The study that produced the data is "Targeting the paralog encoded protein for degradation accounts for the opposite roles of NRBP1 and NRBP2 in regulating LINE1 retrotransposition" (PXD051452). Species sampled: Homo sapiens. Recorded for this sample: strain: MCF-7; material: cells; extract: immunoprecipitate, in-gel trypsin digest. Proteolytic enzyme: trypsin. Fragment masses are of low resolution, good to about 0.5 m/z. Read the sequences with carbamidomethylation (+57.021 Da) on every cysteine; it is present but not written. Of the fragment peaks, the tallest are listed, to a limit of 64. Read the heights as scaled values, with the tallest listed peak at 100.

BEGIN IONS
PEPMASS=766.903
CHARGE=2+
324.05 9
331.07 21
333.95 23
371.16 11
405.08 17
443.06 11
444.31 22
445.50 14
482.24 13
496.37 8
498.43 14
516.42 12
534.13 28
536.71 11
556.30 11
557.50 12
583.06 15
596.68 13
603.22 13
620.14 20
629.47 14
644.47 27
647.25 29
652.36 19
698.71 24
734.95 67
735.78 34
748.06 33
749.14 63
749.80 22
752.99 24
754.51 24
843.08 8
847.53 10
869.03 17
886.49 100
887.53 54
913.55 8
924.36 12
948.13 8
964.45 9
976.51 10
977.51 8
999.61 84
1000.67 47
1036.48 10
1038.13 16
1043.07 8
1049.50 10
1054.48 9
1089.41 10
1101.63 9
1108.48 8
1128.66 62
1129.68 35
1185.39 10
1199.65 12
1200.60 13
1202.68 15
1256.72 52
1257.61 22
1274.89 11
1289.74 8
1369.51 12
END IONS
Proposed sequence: M(ox)EGAEINQSLLALK
Confidence: firm
PTMs: oxidation on M1
Molecular formula: C65H113N17O23S
Bond coverage: 9 of 13
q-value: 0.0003
Protein match: Kinesin-like protein KIF24 (KIF24, Q5T7B8)
Position in protein: 470-483
Explained peaks:
* 331.07 = y3
* 333.95 = b3
* 405.08 = b4
* 444.31 = y4
* 534.13 = b5
* 557.50 = y5
* 644.47 = y6
* 647.25 = b6
* 754.51 = y7-H2O
* 886.49 = y8
* 887.53 = y8 13C
* 976.51 = b9
* 977.51 = b9 13C
* 999.61 = y9
* 1000.67 = y9 13C
* 1089.41 = b10
* 1128.66 = y10
* 1129.68 = y10 13C
* 1199.65 = y11
* 1202.68 = b11
* 1256.72 = y12
* 1257.61 = y12 13C